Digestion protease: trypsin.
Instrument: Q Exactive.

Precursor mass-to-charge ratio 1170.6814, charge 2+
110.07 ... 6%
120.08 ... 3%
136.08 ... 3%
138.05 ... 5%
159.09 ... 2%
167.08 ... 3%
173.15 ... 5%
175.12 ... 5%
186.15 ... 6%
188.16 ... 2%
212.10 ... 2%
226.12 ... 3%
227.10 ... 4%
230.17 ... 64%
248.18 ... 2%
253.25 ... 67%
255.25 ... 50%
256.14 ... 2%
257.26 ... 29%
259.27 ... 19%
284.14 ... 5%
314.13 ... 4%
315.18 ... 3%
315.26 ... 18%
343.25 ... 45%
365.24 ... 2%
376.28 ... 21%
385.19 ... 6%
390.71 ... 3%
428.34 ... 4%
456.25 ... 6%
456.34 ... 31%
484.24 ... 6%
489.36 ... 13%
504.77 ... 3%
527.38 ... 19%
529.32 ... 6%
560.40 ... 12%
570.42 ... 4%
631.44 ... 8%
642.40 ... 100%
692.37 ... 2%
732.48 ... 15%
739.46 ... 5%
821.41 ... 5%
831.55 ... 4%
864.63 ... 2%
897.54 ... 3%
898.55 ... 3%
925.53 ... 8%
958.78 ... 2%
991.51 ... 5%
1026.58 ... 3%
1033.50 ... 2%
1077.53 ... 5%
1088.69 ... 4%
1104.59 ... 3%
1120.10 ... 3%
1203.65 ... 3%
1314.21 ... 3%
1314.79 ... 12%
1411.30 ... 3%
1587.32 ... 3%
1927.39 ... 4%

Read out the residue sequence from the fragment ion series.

For the precursor at m/z 1170.6814 in charge state 2+, the neutral mass is 2339.348 Da.

With water plus a proton (19.018) as the starting point, the y ladder from the C-terminus reads:
y1 376.28: +357.26 = K(+229.16)
y2 489.36: +113.08 = L/I
y3 560.40: +71.04 = A
y4 631.44: +71.04 = A
y5 732.48: +101.04 = T
y6 831.55: +99.07 = V
y(n) 1088.69: +257.14 = a gap, perhaps R + T
y(n) 1314.79: +226.10 = a gap, perhaps E + P
MH+ - last y ion: 1025.57 = a gap (residues unknown)

b ions, from the N-terminus, starting at a proton (1.007):
b1 343.25: +342.24 = L/I with the terminal +229.16
b2 456.34: +113.09 = L/I
b3 527.38: +71.04 = A
b4 642.40: +115.02 = D
b5 739.46: +97.06 = P
b6 925.53: +186.07 = W
b7 1026.58: +101.05 = T

That gives [TMT6plex]-LLADPWT<226.10><257.14>VTAALK[TMT6plex]; these steps do not settle the rest. Read L as L or I.

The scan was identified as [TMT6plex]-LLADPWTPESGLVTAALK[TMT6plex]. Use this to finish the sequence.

- PE: calculated 226.095, observed 226.10
- SGL: calculated 257.138, observed 257.14
Peptide mass: 2339.351 Da (calculated).

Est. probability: 0.99
Annotation: b4 642.40 | cleaved tag 230.17 | b1 343.25 | b2 456.34 | y1 376.28 | b3 527.38 | a1 315.26 | y5 732.48 | y2 489.36 | y11 1314.79 | y3 560.40 | y4 631.44 | b6 925.53 | int(PWT) 385.19 | int(PESGL) 484.24 | int(PW) 284.14 | b5 739.46 | a2 428.34 | int(PE) 227.10 | y6 831.55 | int(PES) 314.13 | y9 1088.69 | b7 1026.58 | a6 897.54 | imm W 159.09 | int(PW-CO) 256.14